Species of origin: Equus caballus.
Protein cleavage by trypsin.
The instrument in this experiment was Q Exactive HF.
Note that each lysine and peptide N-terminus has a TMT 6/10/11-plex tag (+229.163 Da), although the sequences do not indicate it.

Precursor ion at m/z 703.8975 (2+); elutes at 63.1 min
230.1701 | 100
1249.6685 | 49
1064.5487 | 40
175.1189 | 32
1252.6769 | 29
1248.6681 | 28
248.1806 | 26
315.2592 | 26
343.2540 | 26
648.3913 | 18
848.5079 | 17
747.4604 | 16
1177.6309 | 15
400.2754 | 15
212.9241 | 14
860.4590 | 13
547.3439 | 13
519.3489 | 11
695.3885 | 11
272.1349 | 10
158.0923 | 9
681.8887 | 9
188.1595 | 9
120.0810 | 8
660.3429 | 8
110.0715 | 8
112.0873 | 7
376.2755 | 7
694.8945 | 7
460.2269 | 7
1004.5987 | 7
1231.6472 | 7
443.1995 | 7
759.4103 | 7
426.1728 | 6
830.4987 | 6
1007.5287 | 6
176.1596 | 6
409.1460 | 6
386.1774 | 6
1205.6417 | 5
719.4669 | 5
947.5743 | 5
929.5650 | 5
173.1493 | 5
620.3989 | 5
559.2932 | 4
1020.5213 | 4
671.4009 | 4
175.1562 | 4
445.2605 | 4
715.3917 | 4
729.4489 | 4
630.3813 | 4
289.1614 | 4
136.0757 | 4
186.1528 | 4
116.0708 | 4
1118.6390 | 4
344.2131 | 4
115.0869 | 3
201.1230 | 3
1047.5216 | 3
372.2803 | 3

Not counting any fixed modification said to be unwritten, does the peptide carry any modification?
None.

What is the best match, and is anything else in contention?
LGFTVTVGNNR
ID confidence: 99%
Competing matches: nothing close

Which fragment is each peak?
{"112.0873": "imm. R-NH3", "120.0810": "imm. F", "158.0923": "y1-NH3", "175.1189": "y1", "201.1230": "int(TV)", "230.1701": "cleaved tag", "272.1349": "y2-NH3", "289.1614": "y2", "315.2592": "a1", "343.2540": "b1", "372.2803": "a2", "386.1774": "y3-NH3", "400.2754": "b2", "443.1995": "y4-NH3", "460.2269": "y4", "519.3489": "a3", "547.3439": "b3", "559.2932": "y5", "620.3989": "a4", "630.3813": "b4-H2O", "648.3913": "b4", "660.3429": "y6", "694.8945": "prec-H2O 2+", "695.3885": "prec-NH3 2+", "719.4669": "a5", "729.4489": "b5-H2O", "747.4604": "b5", "759.4103": "y7", "830.4987": "b6-H2O", "848.5079": "b6", "860.4590": "y8", "929.5650": "b7-H2O", "947.5743": "b7", "1004.5987": "b8", "1007.5287": "y9", "1047.5216": "y10-NH3", "1064.5487": "y10", "1118.6390": "b9"}

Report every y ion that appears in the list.
y1, y2, y4, y5, y6, y7, y8, y9 and y10.

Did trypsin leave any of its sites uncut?
The peptide contains none.